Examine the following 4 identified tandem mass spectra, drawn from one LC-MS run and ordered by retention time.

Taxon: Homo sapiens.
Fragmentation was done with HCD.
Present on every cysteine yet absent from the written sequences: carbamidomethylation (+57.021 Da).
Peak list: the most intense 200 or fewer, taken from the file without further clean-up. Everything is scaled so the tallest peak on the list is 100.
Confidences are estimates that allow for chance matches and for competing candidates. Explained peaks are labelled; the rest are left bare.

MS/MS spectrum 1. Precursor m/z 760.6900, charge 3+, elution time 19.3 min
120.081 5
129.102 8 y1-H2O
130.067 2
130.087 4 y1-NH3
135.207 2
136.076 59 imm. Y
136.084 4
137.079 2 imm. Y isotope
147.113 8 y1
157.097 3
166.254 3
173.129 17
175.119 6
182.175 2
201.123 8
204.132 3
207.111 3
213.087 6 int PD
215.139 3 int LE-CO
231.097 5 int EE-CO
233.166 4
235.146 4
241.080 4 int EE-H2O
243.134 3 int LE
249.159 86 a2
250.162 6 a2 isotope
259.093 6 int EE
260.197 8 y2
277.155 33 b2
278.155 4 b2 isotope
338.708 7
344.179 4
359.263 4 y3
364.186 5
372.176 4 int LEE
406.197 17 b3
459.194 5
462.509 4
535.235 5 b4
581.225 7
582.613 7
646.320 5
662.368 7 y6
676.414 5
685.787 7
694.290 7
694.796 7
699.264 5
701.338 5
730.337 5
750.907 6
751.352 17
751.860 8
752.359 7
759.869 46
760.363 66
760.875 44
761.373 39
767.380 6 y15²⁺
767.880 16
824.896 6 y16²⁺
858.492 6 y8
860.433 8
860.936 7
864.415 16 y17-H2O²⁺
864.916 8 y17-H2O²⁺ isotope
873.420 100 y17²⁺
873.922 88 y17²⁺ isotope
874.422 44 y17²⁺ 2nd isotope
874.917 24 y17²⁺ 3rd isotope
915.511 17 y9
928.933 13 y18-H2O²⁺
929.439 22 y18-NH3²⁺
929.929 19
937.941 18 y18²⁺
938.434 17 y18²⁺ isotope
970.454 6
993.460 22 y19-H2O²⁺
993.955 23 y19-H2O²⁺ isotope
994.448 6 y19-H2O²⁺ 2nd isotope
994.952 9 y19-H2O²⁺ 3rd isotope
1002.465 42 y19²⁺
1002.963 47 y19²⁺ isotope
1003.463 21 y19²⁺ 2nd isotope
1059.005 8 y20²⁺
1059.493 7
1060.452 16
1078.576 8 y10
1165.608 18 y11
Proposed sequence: YLEEPDSSGHSYGPVSSEVIK - 0.90
Source protein: Ectonucleotide pyrophosphatase/phosphodiesterase family member 1 (ENPP1, P22413); Order taken from the database: S7-H10, P14-V15, S16-E18

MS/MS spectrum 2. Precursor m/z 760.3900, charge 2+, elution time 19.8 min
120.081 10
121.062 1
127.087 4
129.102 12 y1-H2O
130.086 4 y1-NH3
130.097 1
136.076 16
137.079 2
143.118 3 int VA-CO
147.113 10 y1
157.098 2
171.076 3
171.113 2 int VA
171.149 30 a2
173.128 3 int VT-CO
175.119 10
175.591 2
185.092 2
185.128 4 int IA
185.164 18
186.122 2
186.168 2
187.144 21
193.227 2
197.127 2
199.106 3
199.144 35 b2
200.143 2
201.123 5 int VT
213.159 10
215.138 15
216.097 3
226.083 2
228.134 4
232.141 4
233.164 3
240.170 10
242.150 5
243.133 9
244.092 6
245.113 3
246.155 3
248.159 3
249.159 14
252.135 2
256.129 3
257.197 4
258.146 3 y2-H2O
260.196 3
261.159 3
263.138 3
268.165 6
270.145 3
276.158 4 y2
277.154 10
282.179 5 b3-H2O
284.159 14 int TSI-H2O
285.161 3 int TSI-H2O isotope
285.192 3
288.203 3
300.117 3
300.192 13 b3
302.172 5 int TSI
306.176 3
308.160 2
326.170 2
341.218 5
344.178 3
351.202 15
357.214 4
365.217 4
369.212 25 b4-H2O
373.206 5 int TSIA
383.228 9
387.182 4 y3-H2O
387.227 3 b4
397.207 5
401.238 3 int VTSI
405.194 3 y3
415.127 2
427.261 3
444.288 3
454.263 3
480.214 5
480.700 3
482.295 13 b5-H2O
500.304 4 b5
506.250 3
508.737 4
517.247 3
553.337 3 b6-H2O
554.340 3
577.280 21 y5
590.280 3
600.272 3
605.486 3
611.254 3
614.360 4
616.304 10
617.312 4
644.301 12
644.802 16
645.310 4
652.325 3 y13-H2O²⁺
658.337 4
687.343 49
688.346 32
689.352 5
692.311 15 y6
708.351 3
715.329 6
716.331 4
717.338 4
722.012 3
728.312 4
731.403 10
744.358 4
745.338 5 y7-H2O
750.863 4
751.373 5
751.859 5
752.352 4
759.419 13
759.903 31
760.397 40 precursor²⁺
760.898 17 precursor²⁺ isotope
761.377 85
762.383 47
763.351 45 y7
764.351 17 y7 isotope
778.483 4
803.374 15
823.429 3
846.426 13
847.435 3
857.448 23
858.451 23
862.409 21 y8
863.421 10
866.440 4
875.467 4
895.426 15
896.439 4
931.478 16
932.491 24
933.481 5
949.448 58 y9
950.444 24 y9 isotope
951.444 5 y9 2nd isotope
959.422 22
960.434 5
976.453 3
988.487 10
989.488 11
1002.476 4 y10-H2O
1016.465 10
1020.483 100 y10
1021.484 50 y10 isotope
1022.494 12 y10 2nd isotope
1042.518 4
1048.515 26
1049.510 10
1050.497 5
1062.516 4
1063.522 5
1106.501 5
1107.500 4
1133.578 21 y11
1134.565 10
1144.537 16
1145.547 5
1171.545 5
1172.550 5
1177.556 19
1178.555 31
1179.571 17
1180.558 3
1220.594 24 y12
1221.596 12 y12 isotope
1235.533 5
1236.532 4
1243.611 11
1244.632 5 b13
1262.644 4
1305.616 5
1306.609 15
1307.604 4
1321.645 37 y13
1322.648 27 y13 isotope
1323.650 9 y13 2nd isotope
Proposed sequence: VVTSIASVADTAEEK - 0.90
Source protein: Importin-5 (IPO5, O00410); Order taken from the database: T11-A12

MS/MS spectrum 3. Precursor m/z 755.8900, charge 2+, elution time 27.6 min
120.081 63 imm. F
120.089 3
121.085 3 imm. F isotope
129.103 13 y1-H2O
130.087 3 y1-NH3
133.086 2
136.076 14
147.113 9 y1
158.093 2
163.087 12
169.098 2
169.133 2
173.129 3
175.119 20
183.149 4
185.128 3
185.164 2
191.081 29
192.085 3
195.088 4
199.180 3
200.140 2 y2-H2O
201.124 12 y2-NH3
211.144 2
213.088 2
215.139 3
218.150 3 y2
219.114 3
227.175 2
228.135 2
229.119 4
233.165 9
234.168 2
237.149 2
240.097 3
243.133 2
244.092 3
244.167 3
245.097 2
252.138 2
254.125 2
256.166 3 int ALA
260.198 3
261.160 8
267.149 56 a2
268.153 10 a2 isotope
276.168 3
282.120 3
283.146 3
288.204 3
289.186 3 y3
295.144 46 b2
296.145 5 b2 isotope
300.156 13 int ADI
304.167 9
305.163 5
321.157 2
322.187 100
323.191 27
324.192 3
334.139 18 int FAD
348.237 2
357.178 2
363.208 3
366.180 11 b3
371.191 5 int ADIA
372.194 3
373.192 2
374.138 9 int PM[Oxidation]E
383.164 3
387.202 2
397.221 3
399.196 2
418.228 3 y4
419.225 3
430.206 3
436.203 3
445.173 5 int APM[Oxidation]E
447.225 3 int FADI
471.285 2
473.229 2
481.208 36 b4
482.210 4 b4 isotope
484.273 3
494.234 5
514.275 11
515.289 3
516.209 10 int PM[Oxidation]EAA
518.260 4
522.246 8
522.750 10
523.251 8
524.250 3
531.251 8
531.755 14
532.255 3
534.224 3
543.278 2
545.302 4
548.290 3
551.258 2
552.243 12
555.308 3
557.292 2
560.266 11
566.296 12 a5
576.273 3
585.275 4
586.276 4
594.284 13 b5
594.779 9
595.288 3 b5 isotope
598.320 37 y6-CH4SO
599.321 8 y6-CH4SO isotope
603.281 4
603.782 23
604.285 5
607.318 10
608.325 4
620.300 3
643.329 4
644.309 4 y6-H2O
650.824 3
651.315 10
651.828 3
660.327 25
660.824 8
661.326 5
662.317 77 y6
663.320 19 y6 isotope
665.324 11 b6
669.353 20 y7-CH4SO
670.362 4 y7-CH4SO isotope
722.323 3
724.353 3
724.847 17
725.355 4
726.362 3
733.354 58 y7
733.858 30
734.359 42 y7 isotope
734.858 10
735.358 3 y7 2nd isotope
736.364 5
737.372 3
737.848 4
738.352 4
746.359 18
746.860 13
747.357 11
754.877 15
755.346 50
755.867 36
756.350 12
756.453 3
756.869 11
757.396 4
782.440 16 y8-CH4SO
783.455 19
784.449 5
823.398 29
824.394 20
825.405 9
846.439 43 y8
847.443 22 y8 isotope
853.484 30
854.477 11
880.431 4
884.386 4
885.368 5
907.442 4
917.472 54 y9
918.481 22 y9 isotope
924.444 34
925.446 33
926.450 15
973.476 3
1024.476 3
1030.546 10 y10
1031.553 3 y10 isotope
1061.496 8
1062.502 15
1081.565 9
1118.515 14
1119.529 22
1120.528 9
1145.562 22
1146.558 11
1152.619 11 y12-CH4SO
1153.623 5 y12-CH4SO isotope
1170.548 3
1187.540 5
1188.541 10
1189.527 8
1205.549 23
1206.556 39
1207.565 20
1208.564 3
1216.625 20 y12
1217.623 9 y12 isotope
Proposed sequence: FFADIALAPM[Oxidation]EAAK - 0.90
Source protein: Solute carrier family 25 member 3 (SLC25A3, Q00325); Order taken from the database: P9-M10

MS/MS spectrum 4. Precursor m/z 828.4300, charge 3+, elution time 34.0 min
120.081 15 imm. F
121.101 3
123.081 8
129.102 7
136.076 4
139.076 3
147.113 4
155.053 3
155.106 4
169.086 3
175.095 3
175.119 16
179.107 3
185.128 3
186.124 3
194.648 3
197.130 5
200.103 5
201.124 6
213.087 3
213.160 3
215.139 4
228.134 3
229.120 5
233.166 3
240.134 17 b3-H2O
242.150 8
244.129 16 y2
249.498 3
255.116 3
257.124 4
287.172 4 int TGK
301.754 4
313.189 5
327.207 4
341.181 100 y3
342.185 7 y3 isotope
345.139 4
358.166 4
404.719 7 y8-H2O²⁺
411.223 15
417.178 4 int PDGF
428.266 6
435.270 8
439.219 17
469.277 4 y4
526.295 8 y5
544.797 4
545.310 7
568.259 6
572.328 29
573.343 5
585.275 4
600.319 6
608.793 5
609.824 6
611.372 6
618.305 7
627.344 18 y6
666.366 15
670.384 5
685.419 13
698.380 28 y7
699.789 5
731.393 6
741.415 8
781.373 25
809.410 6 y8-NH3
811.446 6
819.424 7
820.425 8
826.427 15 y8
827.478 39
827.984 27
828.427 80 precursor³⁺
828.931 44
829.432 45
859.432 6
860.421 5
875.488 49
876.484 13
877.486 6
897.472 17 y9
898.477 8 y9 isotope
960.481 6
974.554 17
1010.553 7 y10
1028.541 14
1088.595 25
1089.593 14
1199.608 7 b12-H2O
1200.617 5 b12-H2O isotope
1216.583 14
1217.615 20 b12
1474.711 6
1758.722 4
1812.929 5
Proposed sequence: ASVPDGFLSELTQQLAQATGKPPQ - 0.90
Source protein: Macrophage migration inhibitory factor (MIF, P14174); Order taken from the database: A1-T12, P23-Q24